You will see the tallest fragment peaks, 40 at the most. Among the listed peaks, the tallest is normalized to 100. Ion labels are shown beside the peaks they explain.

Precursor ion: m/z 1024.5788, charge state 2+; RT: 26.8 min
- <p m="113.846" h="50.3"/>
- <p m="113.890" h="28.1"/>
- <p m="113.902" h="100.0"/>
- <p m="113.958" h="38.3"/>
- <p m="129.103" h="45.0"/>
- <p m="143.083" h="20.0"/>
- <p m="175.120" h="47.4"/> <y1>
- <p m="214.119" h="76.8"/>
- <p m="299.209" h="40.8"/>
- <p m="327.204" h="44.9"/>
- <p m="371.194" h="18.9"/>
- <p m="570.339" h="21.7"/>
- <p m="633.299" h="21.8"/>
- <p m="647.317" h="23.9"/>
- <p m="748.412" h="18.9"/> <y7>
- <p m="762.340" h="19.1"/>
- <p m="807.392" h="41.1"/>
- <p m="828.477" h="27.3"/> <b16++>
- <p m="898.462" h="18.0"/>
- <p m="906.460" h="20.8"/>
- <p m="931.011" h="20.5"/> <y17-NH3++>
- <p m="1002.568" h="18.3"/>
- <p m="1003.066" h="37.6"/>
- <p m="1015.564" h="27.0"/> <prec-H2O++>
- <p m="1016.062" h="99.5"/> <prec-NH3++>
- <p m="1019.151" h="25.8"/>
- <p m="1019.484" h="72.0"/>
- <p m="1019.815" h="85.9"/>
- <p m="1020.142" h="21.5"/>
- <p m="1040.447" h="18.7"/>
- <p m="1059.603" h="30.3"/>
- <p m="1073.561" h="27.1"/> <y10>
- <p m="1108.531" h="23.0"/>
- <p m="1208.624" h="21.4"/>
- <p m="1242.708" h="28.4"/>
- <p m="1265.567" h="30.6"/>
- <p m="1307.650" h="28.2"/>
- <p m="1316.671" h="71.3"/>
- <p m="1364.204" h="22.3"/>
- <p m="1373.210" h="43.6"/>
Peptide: GLPHVTITRPVEANAVFAR (prob. 0.60) or other (prob. 0.40)
Measured neutral mass: 2047.143 Da

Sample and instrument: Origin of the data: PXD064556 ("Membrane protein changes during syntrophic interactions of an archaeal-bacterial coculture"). The study covers Nitratidesulfovibrio vulgaris str. Hildenborough and Methanococcus maripaludis S2. Stationary-phase cells pelleted, washed, sonicated in Tris; 100 µg protein reduced, alkylated and trypsin-digested by protein aggregation capture; peptides analysed by EASY nanoLC1000 with Orbitrap Exploris 480 MS/MS, label-free. The sample: material: whole cells; medium: CCMA medium, anaerobic, 37 °C; time: stationary phase. The proteins had been digested by trypsin. The instrument was Orbitrap Exploris 480, and the fragmentation method was HCD.